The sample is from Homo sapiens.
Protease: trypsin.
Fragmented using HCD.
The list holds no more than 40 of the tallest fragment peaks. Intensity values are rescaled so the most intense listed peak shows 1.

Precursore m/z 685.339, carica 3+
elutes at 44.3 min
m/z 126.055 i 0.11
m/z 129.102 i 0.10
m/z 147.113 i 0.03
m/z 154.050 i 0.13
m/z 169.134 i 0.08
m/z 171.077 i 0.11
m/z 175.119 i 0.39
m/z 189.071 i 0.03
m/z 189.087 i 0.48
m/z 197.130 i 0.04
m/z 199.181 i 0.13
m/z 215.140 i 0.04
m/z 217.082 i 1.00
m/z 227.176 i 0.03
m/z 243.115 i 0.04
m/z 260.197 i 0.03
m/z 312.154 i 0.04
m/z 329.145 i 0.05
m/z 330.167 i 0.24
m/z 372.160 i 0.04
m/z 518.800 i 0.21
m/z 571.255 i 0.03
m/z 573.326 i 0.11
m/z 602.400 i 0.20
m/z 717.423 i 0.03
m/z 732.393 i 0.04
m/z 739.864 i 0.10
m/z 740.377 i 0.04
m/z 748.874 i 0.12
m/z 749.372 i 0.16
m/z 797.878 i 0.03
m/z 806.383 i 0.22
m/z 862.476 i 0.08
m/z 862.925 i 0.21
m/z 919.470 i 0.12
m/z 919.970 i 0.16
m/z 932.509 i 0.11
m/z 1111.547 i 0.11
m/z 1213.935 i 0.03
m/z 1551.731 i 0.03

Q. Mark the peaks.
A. 175.119 = y1 +R | 602.400 = y5 | 717.423 = y6 +D | 518.800 = y8^2 +YR | 748.874 = y12^2 | 806.383 = y13^2 +D | 862.925 = y14^2 +L | 919.470 = y15^2 +I | 217.082 = b2 +SE | 330.167 = b3 +I | 739.864 = y12-18^2 | 797.878 = y13-17^2 | 312.154 = b3-18 | 189.087 = a2 | 199.181 = IL-28 internal | 227.176 = IL internal | 749.372 = y12^2 13C | 919.970 = y15^2 13C

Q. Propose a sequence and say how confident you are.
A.
1. SEILDESEDYRDTVVKR	very strong

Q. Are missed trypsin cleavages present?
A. Yes, 2; the enzyme did not cut after R11 and K16.

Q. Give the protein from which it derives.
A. Metal transporter CNNM3 (CNNM3, Q8NE01), residues 447 to 463.